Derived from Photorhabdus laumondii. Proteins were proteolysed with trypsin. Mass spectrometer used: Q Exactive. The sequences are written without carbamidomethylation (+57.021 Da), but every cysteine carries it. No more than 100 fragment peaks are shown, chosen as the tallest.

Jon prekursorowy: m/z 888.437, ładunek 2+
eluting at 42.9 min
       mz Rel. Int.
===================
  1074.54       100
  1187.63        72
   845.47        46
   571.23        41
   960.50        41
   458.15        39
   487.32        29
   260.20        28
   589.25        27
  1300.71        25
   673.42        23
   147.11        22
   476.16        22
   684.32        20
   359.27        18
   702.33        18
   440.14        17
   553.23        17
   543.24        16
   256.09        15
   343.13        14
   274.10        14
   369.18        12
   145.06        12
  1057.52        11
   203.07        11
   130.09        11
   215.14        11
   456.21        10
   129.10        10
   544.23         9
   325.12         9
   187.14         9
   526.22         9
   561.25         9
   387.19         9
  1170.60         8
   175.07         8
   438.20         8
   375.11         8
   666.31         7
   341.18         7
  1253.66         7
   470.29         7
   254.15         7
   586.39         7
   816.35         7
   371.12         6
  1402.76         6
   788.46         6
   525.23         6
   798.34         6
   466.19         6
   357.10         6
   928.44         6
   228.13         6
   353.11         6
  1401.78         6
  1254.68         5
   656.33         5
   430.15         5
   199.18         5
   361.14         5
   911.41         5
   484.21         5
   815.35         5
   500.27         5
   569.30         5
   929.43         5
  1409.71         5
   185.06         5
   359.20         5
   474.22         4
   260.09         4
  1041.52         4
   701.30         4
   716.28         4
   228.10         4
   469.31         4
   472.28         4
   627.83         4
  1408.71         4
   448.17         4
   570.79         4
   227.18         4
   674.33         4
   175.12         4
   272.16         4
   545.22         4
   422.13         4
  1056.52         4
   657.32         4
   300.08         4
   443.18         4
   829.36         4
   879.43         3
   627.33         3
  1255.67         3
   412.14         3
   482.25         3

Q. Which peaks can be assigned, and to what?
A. 147.11 [y1]; 260.20 [y2]; 359.27 [y3]; 487.32 [y4]; 586.39 [y5]; 673.42 [y6]; 788.46 [y7]; 845.47 [y8]; 960.50 [y9]; 1074.54 [y10]; 1187.63 [y11]; 1300.71 [y12]; 203.07 [b2]; 375.11 [b4]; 476.16 [b5]; 589.25 [b6]; 702.33 [b7]; 129.10 [y1-H2O]; 130.09 [y1-NH3]; 469.31 [y4-H2O]; 470.29 [y4-NH3]; 1057.52 [y10-NH3]; 1170.60 [y11-NH3]; 185.06 [b2-H2O]; 300.08 [b3-H2O]; 357.10 [b4-H2O]; 458.15 [b5-H2O]; 571.23 [b6-H2O]; 684.32 [b7-H2O]; 175.07 [a2]; 448.17 [a5]; 561.25 [a6]; 674.33 [a7]; 879.43 [prec-H2O++]; 187.14 [internal TL-CO]; 199.18 [internal LL-CO]; 215.14 [internal TL]; 227.18 [internal LL]; 228.13 [internal LN]; 254.15 [internal GTL-H2O]; 256.09 [internal N[Deamidated]GT-H2O]; 260.09 [internal SN[Deamidated]G]; 272.16 [internal GTL]; 274.10 [internal N[Deamidated]GT]; 361.14 [internal SN[Deamidated]GT]; 387.19 [internal N[Deamidated]GTL]

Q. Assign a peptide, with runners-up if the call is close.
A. DSN[Deamidated]GTLLNDGDSVQVIK (prob. 99%)

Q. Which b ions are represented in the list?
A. b2, b4, b5, b6 and b7.

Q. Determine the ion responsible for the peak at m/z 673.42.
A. The ion y6 gives the peak at m/z 673.42; it corresponds to the last 6 residues (SVQVIK), charge 1+.